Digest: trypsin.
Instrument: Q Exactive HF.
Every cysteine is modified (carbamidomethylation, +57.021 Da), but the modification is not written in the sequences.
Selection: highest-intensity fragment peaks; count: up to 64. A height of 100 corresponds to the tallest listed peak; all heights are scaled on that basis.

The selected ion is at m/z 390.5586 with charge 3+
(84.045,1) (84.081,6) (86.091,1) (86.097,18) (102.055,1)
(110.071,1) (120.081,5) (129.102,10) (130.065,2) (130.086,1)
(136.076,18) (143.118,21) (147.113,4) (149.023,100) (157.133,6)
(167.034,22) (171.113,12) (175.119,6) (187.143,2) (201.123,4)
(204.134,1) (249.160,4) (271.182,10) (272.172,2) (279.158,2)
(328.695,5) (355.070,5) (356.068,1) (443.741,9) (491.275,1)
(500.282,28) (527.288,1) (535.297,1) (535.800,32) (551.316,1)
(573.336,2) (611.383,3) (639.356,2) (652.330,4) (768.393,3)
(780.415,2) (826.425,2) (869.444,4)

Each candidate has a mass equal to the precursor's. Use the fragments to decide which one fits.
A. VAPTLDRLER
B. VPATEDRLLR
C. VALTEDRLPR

Answer: C
Tally of matched b and y ions: 5 for A, 2 for B and 8 for C.

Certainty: 99%
Peaks accounted for: 84.05: immonium E-H2O; 86.10: immonium L/I; 102.06: immonium E; 143.12: a2; 171.11: b2; 175.12: y1; 271.18: y4(2+); 272.17: y2; 328.70: y5(2+); 443.74: y7(2+); 491.28: y8-H2O(2+); 500.28: y8(2+); 527.29: y9-NH3(2+); 535.80: y9(2+); 639.36: y5-NH3; 768.39: b7-NH3; 869.44: y7-NH3